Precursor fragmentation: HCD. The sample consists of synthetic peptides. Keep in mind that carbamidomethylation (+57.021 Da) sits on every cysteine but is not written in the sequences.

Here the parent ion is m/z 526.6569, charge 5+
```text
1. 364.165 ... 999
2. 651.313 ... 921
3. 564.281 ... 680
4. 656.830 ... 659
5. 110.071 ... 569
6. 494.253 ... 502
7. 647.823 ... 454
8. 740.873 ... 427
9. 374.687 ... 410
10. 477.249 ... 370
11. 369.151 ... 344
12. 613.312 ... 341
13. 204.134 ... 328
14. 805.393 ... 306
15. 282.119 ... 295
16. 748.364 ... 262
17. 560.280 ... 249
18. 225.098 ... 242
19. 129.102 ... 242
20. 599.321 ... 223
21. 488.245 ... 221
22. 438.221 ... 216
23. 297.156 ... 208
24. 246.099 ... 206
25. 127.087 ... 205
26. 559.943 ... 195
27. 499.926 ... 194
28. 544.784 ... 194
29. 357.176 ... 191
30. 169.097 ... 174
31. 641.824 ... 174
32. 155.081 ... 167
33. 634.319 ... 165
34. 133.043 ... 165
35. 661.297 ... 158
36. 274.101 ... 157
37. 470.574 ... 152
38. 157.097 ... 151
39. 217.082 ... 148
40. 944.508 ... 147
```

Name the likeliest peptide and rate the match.
GSHSPQRPQLHSPAQSEGPSSLCGK (very high, 99%)

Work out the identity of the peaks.
204.134 is y2+, 364.165 is y3+, 477.249 is y4+, 564.281 is y5+, 651.313 is y6+, 748.364 is y7+, 374.687 is y7++, 805.393 is y8+, 282.119 is b3+, 369.151 is b4+, 488.245 is b9++, 544.784 is b10++, 613.312 is b11++, 656.830 is b12++, 438.221 is b12+++, 470.574 is b13+++, 740.873 is b14++, 494.253 is b14+++, 129.102 is y1-H2O+, 647.823 is b12-H2O++, 127.087 is internal GP-CO, 155.081 is internal GP, 169.097 is internal PA, 217.082 is internal SE, 225.098 is internal SH, 274.101 is internal SEG, 297.156 is internal PAQ, 110.071 is imm. H, 133.043 is imm. C(cam)

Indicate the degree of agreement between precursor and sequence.
The calculated value is m/z 526.6565, and the resulting error is +0.7 ppm.